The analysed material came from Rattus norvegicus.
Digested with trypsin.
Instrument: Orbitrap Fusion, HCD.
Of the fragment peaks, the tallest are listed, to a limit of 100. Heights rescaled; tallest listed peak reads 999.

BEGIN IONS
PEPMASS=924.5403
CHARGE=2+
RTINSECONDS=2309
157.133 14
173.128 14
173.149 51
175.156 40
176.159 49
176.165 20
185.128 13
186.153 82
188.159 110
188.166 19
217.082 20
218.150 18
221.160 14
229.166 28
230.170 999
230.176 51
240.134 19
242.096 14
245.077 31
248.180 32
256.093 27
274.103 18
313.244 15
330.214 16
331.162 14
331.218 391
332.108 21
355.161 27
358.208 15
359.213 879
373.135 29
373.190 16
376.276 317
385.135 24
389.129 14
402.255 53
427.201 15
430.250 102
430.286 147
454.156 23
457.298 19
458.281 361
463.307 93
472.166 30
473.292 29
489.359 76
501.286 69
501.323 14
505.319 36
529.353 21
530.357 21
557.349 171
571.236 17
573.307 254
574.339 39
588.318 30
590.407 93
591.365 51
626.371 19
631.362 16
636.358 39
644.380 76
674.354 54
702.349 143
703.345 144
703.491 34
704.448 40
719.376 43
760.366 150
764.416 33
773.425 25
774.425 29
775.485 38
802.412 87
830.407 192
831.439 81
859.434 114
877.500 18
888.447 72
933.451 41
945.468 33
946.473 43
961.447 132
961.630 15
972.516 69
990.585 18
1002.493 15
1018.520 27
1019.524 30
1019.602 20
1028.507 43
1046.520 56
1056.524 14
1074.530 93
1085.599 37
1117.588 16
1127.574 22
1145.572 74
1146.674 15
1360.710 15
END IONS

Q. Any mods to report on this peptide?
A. Yes. To be listed: a TMT 6/10/11-plex tag on the N-terminus and a TMT 6/10/11-plex tag on K13.

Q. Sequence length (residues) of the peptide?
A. Length: 13 residues.

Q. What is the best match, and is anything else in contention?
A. [+229.1629]-EVVSEDGTVITIK[+229.1629], 0.99

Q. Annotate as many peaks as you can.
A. 376.276: y1, 489.359: y2, 590.407: y3, 703.491: y4, 359.213: b1, 458.281: b2, 557.349: b3, 644.380: b4, 773.425: b5, 888.447: b6, 945.468: b7, 1046.520: b8, 626.371: b4-H2O, 1028.507: b8-H2O, 1127.574: b9-H2O, 331.218: a1, 430.286: a2, 529.353: a3, 1018.520: a8, 256.093: internal DGT-H2O, 274.103: internal DGT, 332.108: internal SED, 389.129: internal SEDG, 230.170: cleaved tag, 1019.524: a8+i
Likely co-fragmented peptide: [+229.1629]-EVDEQMLAIQSK[+229.1629] (2+, m/z 925.01): 463.307: y2, 573.307: b3, 591.365: y3, 702.349: b4, 704.448: y4, 775.485: y5, 830.407: b5, 961.447: b6, 1074.530: b7, 1145.572: b8